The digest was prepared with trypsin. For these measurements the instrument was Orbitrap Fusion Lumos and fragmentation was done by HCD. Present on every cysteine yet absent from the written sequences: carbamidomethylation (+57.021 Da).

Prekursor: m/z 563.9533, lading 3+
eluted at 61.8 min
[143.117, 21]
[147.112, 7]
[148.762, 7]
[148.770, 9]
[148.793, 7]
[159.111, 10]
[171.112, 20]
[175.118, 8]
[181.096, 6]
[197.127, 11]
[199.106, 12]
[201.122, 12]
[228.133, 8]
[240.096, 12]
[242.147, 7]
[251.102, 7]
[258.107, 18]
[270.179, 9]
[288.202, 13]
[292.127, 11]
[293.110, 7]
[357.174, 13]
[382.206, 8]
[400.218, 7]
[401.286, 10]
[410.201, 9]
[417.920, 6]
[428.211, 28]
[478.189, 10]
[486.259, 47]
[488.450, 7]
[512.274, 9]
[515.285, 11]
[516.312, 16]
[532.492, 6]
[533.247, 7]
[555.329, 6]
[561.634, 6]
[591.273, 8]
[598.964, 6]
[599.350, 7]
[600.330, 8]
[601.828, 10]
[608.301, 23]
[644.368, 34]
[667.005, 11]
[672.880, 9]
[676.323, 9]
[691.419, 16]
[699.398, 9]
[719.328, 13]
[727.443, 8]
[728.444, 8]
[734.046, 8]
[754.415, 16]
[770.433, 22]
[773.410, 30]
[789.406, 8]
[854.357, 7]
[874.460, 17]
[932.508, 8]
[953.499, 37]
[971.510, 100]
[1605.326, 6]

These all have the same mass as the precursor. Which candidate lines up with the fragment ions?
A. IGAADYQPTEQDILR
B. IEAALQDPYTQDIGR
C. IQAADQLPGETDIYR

IGAADYQPTEQDILR, listed as A.

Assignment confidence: firm
Interpreted peaks: a2 (143.12), b2 (171.11), y1 (175.12), internal PT-H2O (181.10), internal PT (199.11), internal EQ-H2O (240.10), b3 (242.15), internal EQ (258.11), y2 (288.20), internal YQ (292.13), internal QDI (357.17), a5 (400.22), y3 (401.29), b5-H2O (410.20), b5 (428.21), internal ADYQ (478.19), y8 2+ (486.26), y4 (516.31), b6 (591.27), y5 (644.37), b7 (719.33), y6 (773.41), y7 (874.46), y8-H2O (953.50), y8 (971.51)